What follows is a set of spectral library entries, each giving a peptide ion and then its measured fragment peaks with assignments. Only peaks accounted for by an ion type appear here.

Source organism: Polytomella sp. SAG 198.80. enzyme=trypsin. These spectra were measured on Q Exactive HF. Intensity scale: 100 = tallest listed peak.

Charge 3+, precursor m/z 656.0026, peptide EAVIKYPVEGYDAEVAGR
136.076 12 immonium Y
201.087 8 b2
300.156 7 b3
303.177 11 y3
402.246 26 y4
531.289 33 y5
602.326 77 y6
631.808 8 y12++
650.329 12 p-NH3+++
686.389 51 b6-H2O
704.401 13 b6
709.349 20 b13-H2O++
717.352 100 y7
880.419 28 y8
882.509 8 b8-H2O
920.417 7 y9-NH3
937.438 95 y9
1048.468 23 y10-H2O
1066.484 92 y10
1165.542 19 y11
1262.604 96 y12
1425.660 23 y13
Match confidence: secure